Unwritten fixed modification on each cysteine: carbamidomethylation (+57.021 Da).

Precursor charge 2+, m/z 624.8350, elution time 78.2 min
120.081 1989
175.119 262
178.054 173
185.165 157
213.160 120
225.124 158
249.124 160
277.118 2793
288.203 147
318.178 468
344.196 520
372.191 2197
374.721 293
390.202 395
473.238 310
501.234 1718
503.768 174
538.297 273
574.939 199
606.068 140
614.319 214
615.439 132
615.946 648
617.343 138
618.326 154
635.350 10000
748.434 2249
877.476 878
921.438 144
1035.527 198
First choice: [Gln->pyro-Glu]-QLFELPSYIR (99%)
Modified residues: cyclisation to pyroglutamate on the N-terminus
Chemical formula: C60H89N13O16
Calculated mass: 1247.6550 Da
Precursor mass error: +0.3 ppm
Explained intensity: 93%
Cleavages seen: 7 of 9
Observed mass: 1247.655 Da
Stretches of unproven order: Q1-L2, S7-Y8
What each peak is:
120.081 1989 = Imm-F
175.119 262 = y1
178.054 173 = ?
185.165 157 = ?
213.160 120 = ?
225.124 158 = b2
249.124 160 = internal FE-CO
277.118 2793 = internal FE
288.203 147 = y2
318.178 468 = y5²⁺
344.196 520 = a3
372.191 2197 = b3
374.721 293 = y6²⁺
390.202 395 = internal LFE
473.238 310 = a4
501.234 1718 = b4
503.768 174 = y8-H2O²⁺
538.297 273 = y4
574.939 199 = ?
606.068 140 = ?
614.319 214 = b5
615.439 132 = ?
615.946 648 = ?
617.343 138 = y5-H2O
618.326 154 = y5-NH3
635.350 10000 = y5
748.434 2249 = y6
877.476 878 = y7
921.438 144 = ?
1035.527 198 = ?

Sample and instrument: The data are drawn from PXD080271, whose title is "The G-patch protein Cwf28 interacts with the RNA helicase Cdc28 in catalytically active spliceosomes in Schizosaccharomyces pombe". Material from Schizosaccharomyces pombe was analysed. The sample: strain: h- cwf28-TAP::KanMX4; genotype: Cwf28 C-terminally TAP-tagged; material: tandem affinity purification eluate from cells; treatment: bait: Cwf28-TAP; medium: YE + 5S, 32 °C; extract: tandem affinity purification, tryptic digest. Protein cleavage by trypsin. The instrument was LTQ Orbitrap Elite, and the fragmentation method was HCD.